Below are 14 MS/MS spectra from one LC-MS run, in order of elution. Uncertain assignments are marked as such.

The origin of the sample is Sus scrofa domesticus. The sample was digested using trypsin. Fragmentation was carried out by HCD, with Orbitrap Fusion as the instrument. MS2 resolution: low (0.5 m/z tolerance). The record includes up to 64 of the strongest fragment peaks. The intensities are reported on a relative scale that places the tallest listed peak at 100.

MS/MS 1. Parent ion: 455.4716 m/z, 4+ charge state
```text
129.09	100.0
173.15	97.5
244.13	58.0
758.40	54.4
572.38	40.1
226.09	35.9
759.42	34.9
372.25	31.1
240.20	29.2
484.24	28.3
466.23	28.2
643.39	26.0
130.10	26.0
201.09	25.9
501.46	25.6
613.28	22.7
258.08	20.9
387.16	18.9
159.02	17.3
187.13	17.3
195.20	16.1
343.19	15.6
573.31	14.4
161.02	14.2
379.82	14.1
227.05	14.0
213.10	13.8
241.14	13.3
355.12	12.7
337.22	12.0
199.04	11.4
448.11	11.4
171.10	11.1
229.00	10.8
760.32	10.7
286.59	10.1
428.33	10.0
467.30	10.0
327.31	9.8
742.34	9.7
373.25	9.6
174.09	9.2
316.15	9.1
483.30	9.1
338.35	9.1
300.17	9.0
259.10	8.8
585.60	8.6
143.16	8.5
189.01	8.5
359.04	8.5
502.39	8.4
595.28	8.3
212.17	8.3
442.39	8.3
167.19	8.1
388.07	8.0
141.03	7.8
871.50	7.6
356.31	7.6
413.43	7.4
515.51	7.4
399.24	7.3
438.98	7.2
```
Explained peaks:
mz,ion
244.13,y(2) +PK
372.25,y(3) +K
501.46,y(4) +E
572.38,y(5) +A
643.39,y(6) +A
758.40,y(7) +D
379.82,y(7)++
871.50,y(8) +I
595.28,y(11)++ +ETS
316.15,b(5)++
129.09,y(1)-H2O
226.09,y(2)-H2O
355.12,b(3)-H2O
613.28,b(5)-H2O
742.34,b(6)-H2O
483.30,y(4)-H2O or y(13)+++
484.24,b(4)-H2O or y(4)-NH3
502.39,y(4) iso1
573.31,y(5) iso1
759.42,y(7) iso1
Possible identities: {"EN[Deamidated]KEEETSIDAAEKPK": "95%"}
Mods: deamidation on N2
Theoretical neutral mass: 1817.8531 Da
Precursor neutral mass: 1817.857 Da

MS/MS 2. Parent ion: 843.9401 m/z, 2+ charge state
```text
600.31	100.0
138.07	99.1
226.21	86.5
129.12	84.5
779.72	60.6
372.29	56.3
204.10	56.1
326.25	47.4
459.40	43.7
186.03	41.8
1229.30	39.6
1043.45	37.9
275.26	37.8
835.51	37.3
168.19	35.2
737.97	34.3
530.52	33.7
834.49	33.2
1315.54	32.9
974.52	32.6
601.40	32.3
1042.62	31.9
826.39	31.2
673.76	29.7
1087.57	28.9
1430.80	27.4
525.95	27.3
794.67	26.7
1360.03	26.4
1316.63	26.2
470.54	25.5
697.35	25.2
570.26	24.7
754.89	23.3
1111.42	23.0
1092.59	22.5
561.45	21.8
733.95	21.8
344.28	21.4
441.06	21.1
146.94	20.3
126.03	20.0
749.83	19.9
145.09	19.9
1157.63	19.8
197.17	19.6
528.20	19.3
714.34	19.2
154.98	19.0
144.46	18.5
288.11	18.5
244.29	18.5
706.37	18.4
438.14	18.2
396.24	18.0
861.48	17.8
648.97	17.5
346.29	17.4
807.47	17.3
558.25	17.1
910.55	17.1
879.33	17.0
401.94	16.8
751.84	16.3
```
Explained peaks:
mz,ion
146.94,y(1) +K
275.26,y(2) +K
372.29,y(3) +P
600.31,y(6) +GGN
826.39,y(8) +LI
1042.62,y(10) +TD
1157.63,y(11) +N[Deamidated]
1430.80,y(14) +SDA
186.03,b(2) +KG
344.28,b(4) +AS
459.40,b(5) +D
530.52,b(6) +A
861.48,b(9) +N[Deamidated]TD
974.52,b(10) +L
1087.57,b(11) +I
1315.54,b(14) +GGN
129.12,y(1)-H2O
168.19,b(2)-H2O
326.25,b(4)-H2O
441.06,b(5)-H2O
834.49,precursor-H2O++
601.40,y(6) iso1
1316.63,b(14) iso1
Possible identities: {"KGASDAN[Deamidated]TDLIGGNPKK": "90%"}
Mods: deamidation on N7
Theoretical neutral mass: 1685.8584 Da
Precursor neutral mass: 1685.866 Da

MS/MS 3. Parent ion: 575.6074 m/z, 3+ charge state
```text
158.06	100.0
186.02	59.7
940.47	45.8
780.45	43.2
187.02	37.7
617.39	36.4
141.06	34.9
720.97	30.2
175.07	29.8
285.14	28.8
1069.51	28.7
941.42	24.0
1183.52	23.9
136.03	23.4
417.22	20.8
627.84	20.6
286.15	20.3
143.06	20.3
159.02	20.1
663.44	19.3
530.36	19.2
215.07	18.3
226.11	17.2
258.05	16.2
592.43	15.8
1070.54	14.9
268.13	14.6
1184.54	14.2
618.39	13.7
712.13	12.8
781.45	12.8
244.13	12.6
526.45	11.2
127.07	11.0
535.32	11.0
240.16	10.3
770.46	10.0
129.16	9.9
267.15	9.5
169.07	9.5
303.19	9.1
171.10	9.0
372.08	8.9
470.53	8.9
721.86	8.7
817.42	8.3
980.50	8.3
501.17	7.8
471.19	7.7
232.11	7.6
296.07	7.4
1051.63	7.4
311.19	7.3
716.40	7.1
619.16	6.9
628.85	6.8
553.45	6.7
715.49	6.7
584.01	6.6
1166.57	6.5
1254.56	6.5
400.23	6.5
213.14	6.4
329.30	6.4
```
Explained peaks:
mz,ion
175.07,y(1) +R
303.19,y(2) +K
417.22,y(3) +N
530.36,y(4) +I
617.39,y(5) +S
780.45,y(6) +Y
940.47,y(7) +C[Carbamidomethyl]
470.53,y(7)++
1069.51,y(8) +E
535.32,y(8)++
1183.52,y(9) +N
592.43,y(9)++
1254.56,y(10) +A
627.84,y(10)++
663.44,y(11)++ +A
720.97,y(12)++ +N[Deamidated]
770.46,y(13)++ +V
186.02,b(2) +NA
285.14,b(3) +V
471.19,b(5) +N[Deamidated]A
526.45,y(8)-H2O++
1166.57,y(9)-NH3
169.07,b(2)-NH3
267.15,b(3)-H2O
268.13,b(3)-NH3
158.06,a(2)
136.03,Y immonium
618.39,y(5) iso1
781.45,y(6) iso1
941.42,y(7) iso1
1070.54,y(8) iso1
1184.54,y(9) iso1
Possible identities: {"NAVN[Deamidated]AANEC[Carbamidomethyl]YSINKR": "98%"}
Mods: deamidation on N4 and carbamidomethylation on C9
Theoretical neutral mass: 1723.7948 Da
Precursor neutral mass: 1723.800 Da

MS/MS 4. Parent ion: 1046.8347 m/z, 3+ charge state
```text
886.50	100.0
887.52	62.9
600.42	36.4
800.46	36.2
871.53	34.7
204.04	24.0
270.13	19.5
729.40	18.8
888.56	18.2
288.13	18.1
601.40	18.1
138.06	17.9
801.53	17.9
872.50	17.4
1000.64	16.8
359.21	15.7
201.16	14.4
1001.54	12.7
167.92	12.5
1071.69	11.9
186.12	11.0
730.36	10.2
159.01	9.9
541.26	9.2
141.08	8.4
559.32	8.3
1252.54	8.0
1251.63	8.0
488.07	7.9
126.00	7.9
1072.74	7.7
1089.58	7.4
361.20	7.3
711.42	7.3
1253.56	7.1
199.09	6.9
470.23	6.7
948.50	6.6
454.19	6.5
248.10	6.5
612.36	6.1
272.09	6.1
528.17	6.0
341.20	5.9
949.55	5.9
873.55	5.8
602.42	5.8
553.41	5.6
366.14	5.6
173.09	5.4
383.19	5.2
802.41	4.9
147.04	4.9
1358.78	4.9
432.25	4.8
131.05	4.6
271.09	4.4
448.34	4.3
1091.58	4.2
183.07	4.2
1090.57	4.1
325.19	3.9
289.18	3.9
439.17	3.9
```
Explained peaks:
mz,ion
147.04,y(1) +K
248.10,y(2) +T
361.20,y(3) +L
432.25,y(4) +A
600.42,y(6) +PA
729.40,y(7) +E
800.46,y(8) +A
871.53,y(9) +A
1000.64,y(10) +E
1071.69,y(11) +A
1358.78,y(14) +ASE
711.42,y(7)-H2O
288.13,a(3)
159.01,a(2) or b(3)++
601.40,y(6) iso1
730.36,y(7) iso1
801.53,y(8) iso1
872.50,y(9) iso1
1072.74,y(11) iso1
Possible identities: {"DAEQEAAAASGPAAGGEAPKASEAEAAEPAALTK with an M+1 precursor": "85%", "DAEQ[Deamidated]EAAAASGPAAGGEAPKASEAEAAEPAALTK": "5%"}
Deamidation and a 13C precursor both add about 1 Da.
Mods: none
Theoretical neutral mass: 3136.4796 Da
Protein match: Brain abundant membrane attached signal protein 1 (BASP1, A0A8D0PSH7)
Precursor neutral mass: 3137.482 Da (M+1 peak)

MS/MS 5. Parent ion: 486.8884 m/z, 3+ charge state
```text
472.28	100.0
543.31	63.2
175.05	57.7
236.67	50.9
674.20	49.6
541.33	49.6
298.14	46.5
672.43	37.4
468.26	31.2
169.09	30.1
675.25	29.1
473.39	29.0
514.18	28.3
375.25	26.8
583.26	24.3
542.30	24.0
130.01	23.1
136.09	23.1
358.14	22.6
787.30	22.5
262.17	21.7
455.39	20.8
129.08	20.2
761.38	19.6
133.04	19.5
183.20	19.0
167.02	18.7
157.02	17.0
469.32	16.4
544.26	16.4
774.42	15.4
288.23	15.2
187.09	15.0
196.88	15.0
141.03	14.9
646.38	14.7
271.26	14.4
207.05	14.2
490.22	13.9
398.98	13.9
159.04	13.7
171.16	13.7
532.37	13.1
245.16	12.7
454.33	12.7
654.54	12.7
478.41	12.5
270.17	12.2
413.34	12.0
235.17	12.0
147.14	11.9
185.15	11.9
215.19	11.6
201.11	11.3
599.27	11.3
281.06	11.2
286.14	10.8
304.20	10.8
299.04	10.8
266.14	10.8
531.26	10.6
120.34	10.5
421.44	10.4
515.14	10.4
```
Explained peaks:
mz,ion
175.05,y(1) +R
262.17,y(2) +S
375.25,y(3) +L
472.28,y(4) +P
236.67,y(4)++
543.31,y(5) +A
672.43,y(6) +E
298.14,b(2) +C[Carbamidomethyl]H
514.18,b(4) +TN[Deamidated]
674.20,b(5) +C[Carbamidomethyl]
787.30,b(6) +L
599.27,b(10)++
245.16,y(2)-NH3
454.33,y(4)-H2O
133.04,a(1)
515.14,b(4) iso1
544.26,y(5) iso1
Possible identities: {"C[Carbamidomethyl]HTN[Deamidated]C[Carbamidomethyl]LEAPLSR": "99%"}
Mods: carbamidomethylation on C1, deamidation on N4 and carbamidomethylation on C5
Theoretical neutral mass: 1457.6391 Da
Precursor neutral mass: 1457.643 Da

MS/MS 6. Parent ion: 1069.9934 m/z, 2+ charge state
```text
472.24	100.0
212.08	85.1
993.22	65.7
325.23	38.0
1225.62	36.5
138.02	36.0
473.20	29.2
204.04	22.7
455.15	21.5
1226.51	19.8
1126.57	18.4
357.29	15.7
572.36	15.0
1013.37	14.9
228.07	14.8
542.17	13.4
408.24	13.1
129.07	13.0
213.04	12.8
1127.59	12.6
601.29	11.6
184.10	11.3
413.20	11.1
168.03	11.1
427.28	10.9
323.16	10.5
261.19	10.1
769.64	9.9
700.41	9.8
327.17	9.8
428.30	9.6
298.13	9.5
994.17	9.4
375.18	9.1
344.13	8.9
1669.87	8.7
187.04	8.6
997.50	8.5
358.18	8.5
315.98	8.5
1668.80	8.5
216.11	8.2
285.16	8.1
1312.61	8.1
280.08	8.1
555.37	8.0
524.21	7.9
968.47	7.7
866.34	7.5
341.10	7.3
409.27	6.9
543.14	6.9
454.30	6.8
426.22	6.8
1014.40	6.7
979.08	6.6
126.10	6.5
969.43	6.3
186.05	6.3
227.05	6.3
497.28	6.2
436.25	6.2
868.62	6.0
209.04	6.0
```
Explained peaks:
mz,ion
261.19,y(2) +LE
375.18,y(3) +N
472.24,y(4) +P
601.29,y(5) +E
1013.37,y(9)
228.07,b(3) +VAG
357.29,b(4) +E
572.36,b(6) +SQ
700.41,b(7) +K
868.62,b(9) +PA
997.50,b(10) +E
1126.57,b(11) +E
454.30,y(4)-H2O
455.15,y(4)-NH3
426.22,b(5)-H2O
555.37,b(6)-NH3
473.20,y(4) iso1
1014.40,y(9) iso1
1127.59,b(11) iso1
Possible identities: {"VAGESQKPAEEPEGEEPNLE": "99%"}
Mods: none
Theoretical neutral mass: 2137.9651 Da
Protein match: CHD9 neighbor (CHD9NB, A0A8W4FNA7)
Precursor neutral mass: 2137.972 Da

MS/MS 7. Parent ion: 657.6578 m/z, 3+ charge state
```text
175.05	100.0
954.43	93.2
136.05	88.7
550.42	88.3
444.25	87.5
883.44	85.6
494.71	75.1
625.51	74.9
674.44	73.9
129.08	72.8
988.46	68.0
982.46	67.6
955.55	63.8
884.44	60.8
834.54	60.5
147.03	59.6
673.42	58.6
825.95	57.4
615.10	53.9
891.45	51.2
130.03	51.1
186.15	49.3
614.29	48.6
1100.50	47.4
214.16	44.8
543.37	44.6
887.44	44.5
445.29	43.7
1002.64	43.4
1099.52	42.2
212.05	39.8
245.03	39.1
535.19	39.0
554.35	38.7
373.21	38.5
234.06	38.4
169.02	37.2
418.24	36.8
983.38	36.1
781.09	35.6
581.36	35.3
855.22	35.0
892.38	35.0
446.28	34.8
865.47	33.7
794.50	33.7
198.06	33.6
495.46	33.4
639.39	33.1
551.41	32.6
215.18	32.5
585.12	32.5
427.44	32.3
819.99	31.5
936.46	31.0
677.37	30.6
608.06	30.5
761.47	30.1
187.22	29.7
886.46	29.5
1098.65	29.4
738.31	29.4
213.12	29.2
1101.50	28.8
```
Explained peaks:
mz,ion
147.03,y(1) +K
234.06,y(2) +S
535.19,y(5) +SDV
834.54,y(8) +GLE
891.45,y(9) +G
988.46,y(10) +P
494.71,y(10)++
245.03,b(2) +ED
883.44,b(9)
982.46,b(10) +V
129.08,y(1)-H2O
738.31,b(7)-NH3
884.44,b(9) iso1
892.38,y(9) iso1
983.38,b(10) iso1
Possible identities: {"EDEARPGAGVPGGLESDVSK with an M+1 precursor": "99%"}
Mods: none
Theoretical neutral mass: 1968.9389 Da
Precursor neutral mass: 1969.952 Da (M+1 peak)

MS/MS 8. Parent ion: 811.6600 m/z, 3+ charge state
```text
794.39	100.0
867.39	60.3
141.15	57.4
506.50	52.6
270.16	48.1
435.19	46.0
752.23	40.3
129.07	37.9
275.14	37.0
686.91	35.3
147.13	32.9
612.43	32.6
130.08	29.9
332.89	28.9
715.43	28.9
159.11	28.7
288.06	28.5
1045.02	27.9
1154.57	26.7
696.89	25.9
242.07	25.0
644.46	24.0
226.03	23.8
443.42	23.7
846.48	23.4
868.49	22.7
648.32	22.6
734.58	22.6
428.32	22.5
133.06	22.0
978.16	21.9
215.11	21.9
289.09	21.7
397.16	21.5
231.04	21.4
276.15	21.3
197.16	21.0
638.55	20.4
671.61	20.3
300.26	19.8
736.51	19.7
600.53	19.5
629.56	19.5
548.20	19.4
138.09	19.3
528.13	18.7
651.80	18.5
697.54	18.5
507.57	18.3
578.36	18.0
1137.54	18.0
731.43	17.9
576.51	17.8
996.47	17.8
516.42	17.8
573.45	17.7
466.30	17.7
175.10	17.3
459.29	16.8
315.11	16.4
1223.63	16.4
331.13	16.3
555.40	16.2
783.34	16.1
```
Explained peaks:
mz,ion
147.13,y(1) +K
275.14,y(2) +Q
138.09,y(2)++
435.19,y(3) +C[Carbamidomethyl]
506.50,y(4) +A
752.23,y(6) +DM
867.39,y(7) +D
996.47,y(8) +E
1154.57,y(10) +GT
1137.54,y(20)++
159.11,b(2) +GT
288.06,b(3) +E
516.42,b(5) +LD
846.48,b(8) +C[Carbamidomethyl]GI
783.34,b(15)++
129.07,y(1)-H2O
612.43,y(11)-H2O++
141.15,b(2)-H2O
270.16,b(3)-H2O
648.32,a(6)
507.57,y(4) iso1
868.49,y(7) iso1
Possible identities: {"GTELDC[Carbamidomethyl]GIETDSGTEDDMAC[Carbamidomethyl]QK with an M+1 precursor": "99%"}
Mods: carbamidomethylation on C6 and carbamidomethylation on C20
Theoretical neutral mass: 2430.9461 Da
Precursor neutral mass: 2431.958 Da (M+1 peak)

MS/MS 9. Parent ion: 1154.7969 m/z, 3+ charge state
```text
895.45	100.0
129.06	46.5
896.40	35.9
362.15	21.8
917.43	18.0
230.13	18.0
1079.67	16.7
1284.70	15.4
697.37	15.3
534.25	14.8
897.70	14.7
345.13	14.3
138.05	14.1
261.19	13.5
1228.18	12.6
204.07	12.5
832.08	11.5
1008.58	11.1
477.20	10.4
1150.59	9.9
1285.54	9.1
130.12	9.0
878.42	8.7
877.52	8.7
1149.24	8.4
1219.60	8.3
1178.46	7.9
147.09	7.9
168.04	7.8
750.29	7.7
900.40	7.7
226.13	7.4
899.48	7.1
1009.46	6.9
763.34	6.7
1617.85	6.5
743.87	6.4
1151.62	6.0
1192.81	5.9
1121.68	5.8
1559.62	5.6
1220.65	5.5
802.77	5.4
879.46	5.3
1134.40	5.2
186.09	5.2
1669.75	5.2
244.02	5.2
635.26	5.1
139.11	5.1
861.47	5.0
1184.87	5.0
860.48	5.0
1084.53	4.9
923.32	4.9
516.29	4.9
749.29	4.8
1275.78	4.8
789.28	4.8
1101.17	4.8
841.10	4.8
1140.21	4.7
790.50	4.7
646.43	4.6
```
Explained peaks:
mz,ion
147.09,y(1) +K
261.19,y(2) +N
362.15,y(3) +T
697.37,y(6) +GYD
895.45,y(8) +PT
1008.58,y(9) +I
1079.67,y(10) +A
1150.59,y(11) +A
1140.21,y(21)++
230.13,b(2) +TK
345.13,b(3) +D
763.34,b(6) +C[Carbamidomethyl]EE
923.32,b(7) +C[Carbamidomethyl]
789.28,b(13)++
1228.18,b(21)++
1284.70,b(22)++ +I
129.06,y(1)-H2O
877.52,y(8)-H2O
477.20,y(4) or a(4)
896.40,y(8) iso1
1009.46,y(9) iso1
1151.62,y(11) iso1
Possible identities: {"TKDC[Carbamidomethyl]EEC[Carbamidomethyl]TC[Carbamidomethyl]GQDAISC[Carbamidomethyl]C[Carbamidomethyl]NTAAIPTGYDTNK + a sodium ion in place of a proton (+21.982 Da) (site open)": "90%"}
Precursor neutral mass: 3461.369 Da

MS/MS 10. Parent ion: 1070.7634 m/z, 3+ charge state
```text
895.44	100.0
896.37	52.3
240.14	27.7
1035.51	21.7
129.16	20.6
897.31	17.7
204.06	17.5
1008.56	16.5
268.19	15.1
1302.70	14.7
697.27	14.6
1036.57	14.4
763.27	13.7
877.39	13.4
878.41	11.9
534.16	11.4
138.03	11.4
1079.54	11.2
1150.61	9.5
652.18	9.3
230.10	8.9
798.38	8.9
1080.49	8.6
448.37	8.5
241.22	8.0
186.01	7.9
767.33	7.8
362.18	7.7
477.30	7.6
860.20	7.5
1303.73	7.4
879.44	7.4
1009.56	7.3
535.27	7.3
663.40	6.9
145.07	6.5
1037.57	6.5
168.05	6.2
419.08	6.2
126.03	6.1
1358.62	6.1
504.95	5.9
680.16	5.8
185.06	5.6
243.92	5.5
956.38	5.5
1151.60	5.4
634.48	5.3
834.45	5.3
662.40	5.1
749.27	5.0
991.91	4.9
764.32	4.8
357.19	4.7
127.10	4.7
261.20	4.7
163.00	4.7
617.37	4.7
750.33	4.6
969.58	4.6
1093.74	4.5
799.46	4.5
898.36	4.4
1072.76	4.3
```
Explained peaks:
mz,ion
261.20,y(2) +NK
362.18,y(3) +T
477.30,y(4) +D
697.27,y(6) +GY
798.38,y(7) +T
895.44,y(8) +P
448.37,y(8)++
1008.56,y(9) +I
504.95,y(9)++
1079.54,y(10) +A
1150.61,y(11) +A
534.16,b(4)
129.16,y(1)-H2O
877.39,y(8)-H2O
1358.62,b(24)-H2O++
763.27,y(14)++ or b(13)++
799.46,y(7) iso1
896.37,y(8) iso1
1009.56,y(9) iso1
1080.49,y(10) iso1
1151.60,y(11) iso1
Possible identities: {"DC[Carbamidomethyl]EEC[Carbamidomethyl]TC[Carbamidomethyl]GQNAISC[Carbamidomethyl]C[Carbamidomethyl]NTAAIPTGYDTNK": "90%"}
Mods: carbamidomethylation on C2, carbamidomethylation on C5, carbamidomethylation on C7, carbamidomethylation on C14 and carbamidomethylation on C15
Theoretical neutral mass: 3209.2464 Da
Protein match: Beta-microseminoprotein (MSMB, O02826)
Precursor neutral mass: 3209.268 Da

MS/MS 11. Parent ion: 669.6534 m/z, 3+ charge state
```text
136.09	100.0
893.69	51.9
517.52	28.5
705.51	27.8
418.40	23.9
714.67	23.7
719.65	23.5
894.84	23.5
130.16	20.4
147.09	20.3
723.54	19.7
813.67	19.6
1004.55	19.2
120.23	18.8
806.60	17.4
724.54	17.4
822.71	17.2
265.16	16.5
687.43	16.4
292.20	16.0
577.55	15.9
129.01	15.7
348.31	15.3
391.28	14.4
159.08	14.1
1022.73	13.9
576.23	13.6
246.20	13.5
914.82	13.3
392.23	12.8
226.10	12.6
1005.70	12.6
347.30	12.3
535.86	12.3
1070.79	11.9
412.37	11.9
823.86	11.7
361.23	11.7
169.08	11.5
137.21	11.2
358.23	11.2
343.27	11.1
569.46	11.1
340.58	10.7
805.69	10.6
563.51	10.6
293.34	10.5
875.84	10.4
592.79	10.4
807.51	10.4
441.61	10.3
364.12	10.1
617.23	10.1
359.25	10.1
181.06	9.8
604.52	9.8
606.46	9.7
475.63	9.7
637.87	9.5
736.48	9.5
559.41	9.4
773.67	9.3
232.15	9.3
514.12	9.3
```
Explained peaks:
mz,ion
347.30,y(3) +TVK
418.40,y(4) +A
517.52,y(5) +V
719.65,y(7) +SN[Deamidated]
806.60,y(8) +S
893.69,y(9) +S
1022.73,y(10) +Q[Deamidated]
723.54,b(7)
705.51,b(7)-H2O
120.23,F immonium
136.09,Y immonium
807.51,y(8) iso1
894.84,y(9) iso1
Possible identities: {"VC[Carbamidomethyl]GGTTFVYQ[Deamidated]SSSN[Deamidated]VATVK": "75%"}
Precursor neutral mass: 2005.938 Da

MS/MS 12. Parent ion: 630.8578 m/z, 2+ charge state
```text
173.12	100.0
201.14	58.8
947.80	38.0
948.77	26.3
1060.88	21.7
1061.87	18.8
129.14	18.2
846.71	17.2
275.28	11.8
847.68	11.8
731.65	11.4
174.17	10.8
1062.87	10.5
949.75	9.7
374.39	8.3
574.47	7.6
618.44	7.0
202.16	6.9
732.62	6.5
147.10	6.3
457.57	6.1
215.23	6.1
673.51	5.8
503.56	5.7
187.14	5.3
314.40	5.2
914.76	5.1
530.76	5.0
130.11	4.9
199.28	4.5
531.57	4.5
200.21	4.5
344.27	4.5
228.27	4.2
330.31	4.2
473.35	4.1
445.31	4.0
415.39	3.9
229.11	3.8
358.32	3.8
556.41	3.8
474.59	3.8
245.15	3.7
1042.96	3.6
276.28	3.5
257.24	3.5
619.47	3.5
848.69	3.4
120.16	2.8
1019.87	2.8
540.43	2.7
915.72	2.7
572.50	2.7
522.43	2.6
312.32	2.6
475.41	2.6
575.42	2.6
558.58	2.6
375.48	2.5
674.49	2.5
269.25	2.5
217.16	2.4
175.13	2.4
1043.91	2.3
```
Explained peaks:
mz,ion
275.28,y(2) +KK
374.39,y(3) +V
503.56,y(4) +E
618.44,y(5) +D
731.65,y(6) +L
846.71,y(7) +N[Deamidated]
947.80,y(8) +T
1060.88,y(9) +L
201.14,b(2) +SL
314.40,b(3) +L
415.39,b(4) +T
129.14,y(1)-H2O
173.12,a(2)
375.48,y(3) iso1
619.47,y(5) iso1
732.62,y(6) iso1
847.68,y(7) iso1
948.77,y(8) iso1
Possible identities: {"SLLTN[Deamidated]LDEVKK": "80%"}
Precursor neutral mass: 1259.701 Da

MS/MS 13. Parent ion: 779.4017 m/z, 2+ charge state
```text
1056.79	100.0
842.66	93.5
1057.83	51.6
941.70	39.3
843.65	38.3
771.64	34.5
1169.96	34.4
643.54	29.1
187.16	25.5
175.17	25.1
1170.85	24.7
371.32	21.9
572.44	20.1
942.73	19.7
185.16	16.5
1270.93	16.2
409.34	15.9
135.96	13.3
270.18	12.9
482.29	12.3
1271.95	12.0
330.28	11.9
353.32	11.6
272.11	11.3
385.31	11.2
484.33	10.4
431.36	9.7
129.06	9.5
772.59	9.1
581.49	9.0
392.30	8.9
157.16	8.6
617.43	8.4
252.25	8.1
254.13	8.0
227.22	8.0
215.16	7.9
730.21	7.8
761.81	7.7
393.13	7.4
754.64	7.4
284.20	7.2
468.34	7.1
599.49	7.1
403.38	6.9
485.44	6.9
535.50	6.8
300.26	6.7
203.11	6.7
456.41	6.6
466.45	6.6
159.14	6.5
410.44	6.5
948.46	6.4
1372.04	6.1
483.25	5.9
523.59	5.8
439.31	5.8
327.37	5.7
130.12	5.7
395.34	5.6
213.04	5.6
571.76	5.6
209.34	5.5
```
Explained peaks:
mz,ion
175.17,y(1) +R
409.34,y(3) +YA
572.44,y(4) +Y
643.54,y(5) +A
771.64,y(6) +Q
842.66,y(7) +A
941.70,y(8) +V
1056.79,y(9) +N[Deamidated]
1169.96,y(10) +L
1270.93,y(11) +T
1372.04,y(12) +T
730.21,y(13)++ +S
187.16,b(2) +VS
617.43,b(6)
392.30,y(3)-NH3
754.64,y(6)-NH3
270.18,b(3)-H2O
371.32,b(4)-H2O
484.33,b(5)-H2O
599.49,b(6)-H2O
159.14,a(2)
772.59,y(6) iso1
843.65,y(7) iso1
942.73,y(8) iso1
1057.83,y(9) iso1
1170.85,y(10) iso1
1271.95,y(11) iso1
Possible identities: {"VSTTLN[Deamidated]VAQAYYAR": "95%"}
Mods: deamidation on N6
Theoretical neutral mass: 1556.7835 Da
Precursor neutral mass: 1556.789 Da

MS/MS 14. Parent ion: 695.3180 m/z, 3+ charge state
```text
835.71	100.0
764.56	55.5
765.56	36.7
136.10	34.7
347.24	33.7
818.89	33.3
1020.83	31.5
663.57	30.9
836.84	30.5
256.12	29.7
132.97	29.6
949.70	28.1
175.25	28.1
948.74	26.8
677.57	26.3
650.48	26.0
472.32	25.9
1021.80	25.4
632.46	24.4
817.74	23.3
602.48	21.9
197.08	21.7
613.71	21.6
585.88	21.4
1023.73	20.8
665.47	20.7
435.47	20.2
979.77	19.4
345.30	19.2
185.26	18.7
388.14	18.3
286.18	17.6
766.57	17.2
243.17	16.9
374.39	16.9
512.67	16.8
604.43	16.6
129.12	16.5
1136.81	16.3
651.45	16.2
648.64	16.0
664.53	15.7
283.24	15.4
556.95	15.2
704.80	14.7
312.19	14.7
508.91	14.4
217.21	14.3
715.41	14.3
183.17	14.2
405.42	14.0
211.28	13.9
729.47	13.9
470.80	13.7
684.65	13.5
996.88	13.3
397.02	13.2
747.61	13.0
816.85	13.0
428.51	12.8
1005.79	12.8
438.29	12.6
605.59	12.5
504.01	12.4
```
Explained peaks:
mz,ion
175.25,y(1) +R
405.42,y(3) +TE
663.57,y(5) +EE
764.56,y(6) +T
835.71,y(7) +A
948.74,y(8) +I
949.70,y(16)++
347.24,b(2) +WC[Carbamidomethyl]
650.48,b(5) +SN[Deamidated]T
1023.73,b(8) +PFE
512.67,b(8)++
1136.81,b(9) +L
632.46,b(5)-H2O
729.47,b(6)-H2O
747.61,b(6) or y(6)-NH3
664.53,y(5) iso1
836.84,y(7) iso1
Possible identities: {"WC[Carbamidomethyl]SN[Deamidated]TPFELIATEETER": "90%"}
Mods: carbamidomethylation on C2 and deamidation on N4
Theoretical neutral mass: 2082.9204 Da
Protein match: Maturin (MTURN, A0A4X1TA77)
Precursor neutral mass: 2082.932 Da